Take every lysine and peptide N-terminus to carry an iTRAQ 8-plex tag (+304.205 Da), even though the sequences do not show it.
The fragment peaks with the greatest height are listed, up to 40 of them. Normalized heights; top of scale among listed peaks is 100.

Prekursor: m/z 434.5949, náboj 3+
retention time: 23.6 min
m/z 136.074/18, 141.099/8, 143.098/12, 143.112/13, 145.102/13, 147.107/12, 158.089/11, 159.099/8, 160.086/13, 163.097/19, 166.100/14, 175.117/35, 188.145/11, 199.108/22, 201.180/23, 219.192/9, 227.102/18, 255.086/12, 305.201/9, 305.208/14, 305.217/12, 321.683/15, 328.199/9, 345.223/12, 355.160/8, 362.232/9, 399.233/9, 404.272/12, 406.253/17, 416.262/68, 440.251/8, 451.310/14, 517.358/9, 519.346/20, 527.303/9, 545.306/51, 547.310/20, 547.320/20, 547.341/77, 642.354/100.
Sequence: ELIPEAGIR 0.99
Error: -2.2 ppm; Explained intensity: 59%; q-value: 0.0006
Fragment matches: 175.117 (y1); 199.108 (int(PE-CO)); 227.102 (int(PE)); 321.683 (y6²⁺); 328.199 (y3-NH3); 345.223 (y3); 355.160 (int(PEAG)); 399.233 (y4-NH3); 406.253 (a1); 416.262 (y4); 519.346 (a2); 527.303 (y5-H2O); 545.306 (y5); 547.341 (b2); 642.354 (y6)

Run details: Organism(s): Thermococcus eurythermalis. Recorded for this sample: strain: A501; material: cells; medium: Thermococcales rich medium; genome: CP008887-CP008888. The peptides come from proteins digested with trypsin. Which instrument? TripleTOF 5600.